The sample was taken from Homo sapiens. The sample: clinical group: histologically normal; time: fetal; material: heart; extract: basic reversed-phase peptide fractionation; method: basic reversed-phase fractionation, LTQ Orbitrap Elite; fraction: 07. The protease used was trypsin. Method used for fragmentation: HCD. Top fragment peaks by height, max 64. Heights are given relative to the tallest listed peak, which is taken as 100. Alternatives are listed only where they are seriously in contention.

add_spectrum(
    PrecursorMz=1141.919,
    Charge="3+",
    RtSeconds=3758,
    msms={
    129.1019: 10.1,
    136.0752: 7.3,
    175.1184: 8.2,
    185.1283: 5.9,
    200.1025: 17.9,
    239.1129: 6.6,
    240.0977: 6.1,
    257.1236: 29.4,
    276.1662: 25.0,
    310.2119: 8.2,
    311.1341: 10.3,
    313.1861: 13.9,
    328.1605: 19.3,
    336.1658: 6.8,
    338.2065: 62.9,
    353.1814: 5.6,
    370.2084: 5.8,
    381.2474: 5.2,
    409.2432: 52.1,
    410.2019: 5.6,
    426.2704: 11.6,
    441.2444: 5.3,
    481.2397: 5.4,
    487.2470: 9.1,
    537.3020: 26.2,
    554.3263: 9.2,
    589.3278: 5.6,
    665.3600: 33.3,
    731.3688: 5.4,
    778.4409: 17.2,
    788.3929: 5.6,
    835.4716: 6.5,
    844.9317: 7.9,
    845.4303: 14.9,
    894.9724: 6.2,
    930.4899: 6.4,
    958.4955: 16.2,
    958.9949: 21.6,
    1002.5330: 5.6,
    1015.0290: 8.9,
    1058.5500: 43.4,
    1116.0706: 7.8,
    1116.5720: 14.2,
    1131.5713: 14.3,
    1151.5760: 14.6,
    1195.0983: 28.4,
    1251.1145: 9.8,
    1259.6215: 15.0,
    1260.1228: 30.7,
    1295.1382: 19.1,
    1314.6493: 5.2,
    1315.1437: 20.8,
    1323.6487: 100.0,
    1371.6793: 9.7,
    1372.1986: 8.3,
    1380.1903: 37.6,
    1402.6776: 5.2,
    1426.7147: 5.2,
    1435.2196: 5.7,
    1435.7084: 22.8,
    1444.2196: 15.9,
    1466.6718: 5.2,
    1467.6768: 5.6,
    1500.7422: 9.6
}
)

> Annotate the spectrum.
175.12 y1 | 185.13 int. LA | 200.10 int. AQ | 257.12 int. QQ | 276.17 y2 | 310.21 a3 | 313.19 int. LAQ | 328.16 int. AQQ | 338.21 b3 | 370.21 int. QQL | 381.25 a4 | 409.24 b4 | 426.27 int. LLAQ | 441.24 int. LAQQ | 537.30 b5 | 589.33 y5 | 665.36 b6 | 731.37 y12++ | 778.44 b7 | 788.39 y13++ | 835.47 b8 | 844.93 y14++ | 845.43 y14++ M+1 | 958.50 y17++ | 958.99 y17++ M+1 | 1002.53 y8 | 1015.03 y18++ | 1058.55 y19++ | 1116.07 y20++ | 1116.57 y20++ M+1 | 1131.57 y9 | 1151.58 y21++ | 1195.10 y22++ | 1251.11 y23-NH3++ | 1259.62 y23++ | 1260.12 y23++ M+1 | 1295.14 y24++ | 1314.65 y25-H2O++ | 1315.14 y25-NH3++ | 1323.65 y25++ | 1371.68 y26-NH3++ | 1380.19 y26++ | 1435.22 y27-H2O++ | 1435.71 y27-NH3++ | 1444.22 y27++

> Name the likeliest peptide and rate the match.
[-17.0265]-QLLAQQLGAESADSIGAVLNSKDEQREIAETR
Reliability: very high

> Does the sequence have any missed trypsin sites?
2 found, after K22 and R26.